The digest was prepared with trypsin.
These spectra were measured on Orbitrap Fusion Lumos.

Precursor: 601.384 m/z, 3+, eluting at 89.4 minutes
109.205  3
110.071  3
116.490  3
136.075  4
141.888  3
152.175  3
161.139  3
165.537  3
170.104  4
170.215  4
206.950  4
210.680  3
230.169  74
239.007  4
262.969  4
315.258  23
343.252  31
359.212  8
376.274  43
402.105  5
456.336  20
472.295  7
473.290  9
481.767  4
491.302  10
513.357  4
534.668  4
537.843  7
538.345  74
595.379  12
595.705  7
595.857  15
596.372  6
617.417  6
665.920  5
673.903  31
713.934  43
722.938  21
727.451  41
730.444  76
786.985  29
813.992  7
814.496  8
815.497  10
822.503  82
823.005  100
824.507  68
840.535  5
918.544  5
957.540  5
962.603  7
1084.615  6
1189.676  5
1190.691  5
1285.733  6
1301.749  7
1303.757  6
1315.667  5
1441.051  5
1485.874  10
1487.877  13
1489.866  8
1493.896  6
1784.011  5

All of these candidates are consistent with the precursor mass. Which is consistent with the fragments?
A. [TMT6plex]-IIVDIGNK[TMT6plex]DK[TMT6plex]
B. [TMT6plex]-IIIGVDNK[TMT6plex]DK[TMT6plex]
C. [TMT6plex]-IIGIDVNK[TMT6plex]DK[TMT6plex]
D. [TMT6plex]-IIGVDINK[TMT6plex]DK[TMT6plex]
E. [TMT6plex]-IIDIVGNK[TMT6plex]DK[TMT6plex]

[TMT6plex]-IIGVDINK[TMT6plex]DK[TMT6plex] (D). Compare the matched b and y ions: 9 for A, 9 for B, 10 for C, 13 for D and 9 for E.

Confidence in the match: 99%
Fragment assignments: 230.169 -> whole tag, 315.258 -> a1, 343.252 -> b1, 376.274 -> y1, 456.336 -> b2, 473.290 -> y2-H2O, 491.302 -> y2, 513.357 -> b3, 538.345 -> y5(2+), 595.379 -> p-H2O(3+), 595.705 -> p-NH3(3+), 595.857 -> y6(2+), 673.903 -> y8(2+), 713.934 -> b9(2+), 727.451 -> b5, 730.444 -> y9(2+), 840.535 -> b6, 962.603 -> y4